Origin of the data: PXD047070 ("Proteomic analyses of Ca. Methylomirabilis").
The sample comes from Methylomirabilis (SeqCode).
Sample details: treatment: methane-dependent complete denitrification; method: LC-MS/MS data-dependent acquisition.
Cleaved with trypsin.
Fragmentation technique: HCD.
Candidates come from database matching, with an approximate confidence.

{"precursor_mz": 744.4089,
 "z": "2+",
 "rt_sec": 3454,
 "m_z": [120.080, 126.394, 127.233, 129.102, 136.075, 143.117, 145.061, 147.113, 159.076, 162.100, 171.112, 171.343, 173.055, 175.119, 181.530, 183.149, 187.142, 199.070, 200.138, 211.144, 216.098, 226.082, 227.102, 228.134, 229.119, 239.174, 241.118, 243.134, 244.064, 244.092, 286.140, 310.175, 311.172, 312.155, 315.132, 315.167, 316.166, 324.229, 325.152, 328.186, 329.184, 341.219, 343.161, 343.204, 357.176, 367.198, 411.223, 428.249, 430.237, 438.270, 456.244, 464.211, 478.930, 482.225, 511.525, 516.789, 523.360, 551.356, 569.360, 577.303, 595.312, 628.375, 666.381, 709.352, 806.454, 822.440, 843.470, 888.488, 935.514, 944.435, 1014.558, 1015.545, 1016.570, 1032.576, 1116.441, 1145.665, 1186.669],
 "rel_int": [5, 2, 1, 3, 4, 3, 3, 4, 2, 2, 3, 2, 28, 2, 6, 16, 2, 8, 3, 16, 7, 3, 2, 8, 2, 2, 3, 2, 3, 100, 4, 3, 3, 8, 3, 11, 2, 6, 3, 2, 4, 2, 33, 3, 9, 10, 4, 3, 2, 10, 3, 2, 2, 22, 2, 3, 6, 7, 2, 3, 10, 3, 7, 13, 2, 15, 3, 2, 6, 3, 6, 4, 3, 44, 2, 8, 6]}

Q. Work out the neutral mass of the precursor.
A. 1486.803 Da, from (m/z − 1.00728) × 2.

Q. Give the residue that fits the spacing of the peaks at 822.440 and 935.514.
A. The spacing comes out at 113.074. That corresponds to leucine or isoleucine (L/I), residue mass 113.084.

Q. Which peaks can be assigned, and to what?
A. y1-H2O (129.102) | Y immonium (136.075) | int AV-CO (143.117) | a2 (145.061) | y1 (147.113) | int AV (171.112) | b2 (173.055) | int LP-CO (183.149) | int LN-CO (200.138) | int LP (211.144) | a3 (216.098) | b3-H2O (226.082) | int LN (228.134) | int LN(+0.98) (229.119) | b3 (244.092) | int LN(+0.98)G (286.140) | y2 (310.175) | a4 (315.167) | int LPI (324.229) | b4-H2O (325.152) | int ILN (341.219) | b4 (343.161) | y3 (367.198) | a5 (428.249) | int PILN (438.270) | b5 (456.244) | y4-H2O (464.211) | y4 (482.225) | y9++ (516.789) | int PILNL (551.356) | y5 (595.312) | b7 (666.381) | y6 (709.352) | y7 (822.440) | y8 (935.514) | y9-NH3 (1015.545) | y9 (1032.576) | y10 (1145.665)

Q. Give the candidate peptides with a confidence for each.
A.
#1 DGAVLPILNLN(+0.98)GYK (99%)

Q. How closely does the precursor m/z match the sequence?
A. Compared with the calculated m/z (744.4088), the error amounts to +0.1 ppm.

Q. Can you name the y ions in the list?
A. y1, y2, y3, y4, y5, y6, y7, y8, y9 and y10.

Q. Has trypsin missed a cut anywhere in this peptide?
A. No.

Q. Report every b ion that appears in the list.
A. b2, b3, b4, b5 and b7.